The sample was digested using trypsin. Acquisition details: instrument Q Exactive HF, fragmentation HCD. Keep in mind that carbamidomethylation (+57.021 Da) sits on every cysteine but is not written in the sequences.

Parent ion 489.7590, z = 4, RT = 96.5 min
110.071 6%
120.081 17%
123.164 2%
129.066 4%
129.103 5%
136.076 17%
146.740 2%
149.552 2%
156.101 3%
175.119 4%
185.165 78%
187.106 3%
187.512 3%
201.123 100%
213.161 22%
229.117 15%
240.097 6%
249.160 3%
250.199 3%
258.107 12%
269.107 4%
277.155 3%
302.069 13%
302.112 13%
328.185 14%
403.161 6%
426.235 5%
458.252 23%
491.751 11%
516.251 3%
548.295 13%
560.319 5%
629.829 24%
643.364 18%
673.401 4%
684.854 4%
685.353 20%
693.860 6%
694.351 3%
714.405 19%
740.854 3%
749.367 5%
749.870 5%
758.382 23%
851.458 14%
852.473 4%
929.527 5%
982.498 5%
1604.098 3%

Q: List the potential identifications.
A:
1. LVDIEQYLMHAGKPWR [99%]

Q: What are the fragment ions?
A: 110.071: imm H | 129.066: internal AG | 136.076: imm Y | 175.119: y_1 | 185.165: a_2 | 201.123: internal DI-CO | 213.161: b_2 | 229.117: internal DI | 240.097: internal EQ-H2O | 249.160: internal YL-CO | 258.107: internal EQ | 269.107: internal MH | 277.155: internal YL | 328.185: b_3 | 426.235: y_7++ | 458.252: y_3 | 491.751: y_8++ | 548.295: y_9++ | 629.829: y_10++ | 643.364: y_5 | 685.353: y_11-NH3++ | 693.860: y_11++ | 714.405: y_6 | 749.367: y_12-H2O++ | 749.870: y_12-NH3++ | 758.382: y_12++ | 851.458: y_7 | 982.498: y_8

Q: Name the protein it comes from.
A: DNA-repair protein XRCC1 (XRCC1, Q24JK4), residues 138 to 153; it is shared, with other genes numbering 2.

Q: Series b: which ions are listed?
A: b2 and b3.

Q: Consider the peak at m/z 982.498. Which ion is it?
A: At m/z 982.498 the ion is y_8, which denotes the last 8 residues (MHAGKPWR), charge 1+.

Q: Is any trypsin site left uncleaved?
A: No, none.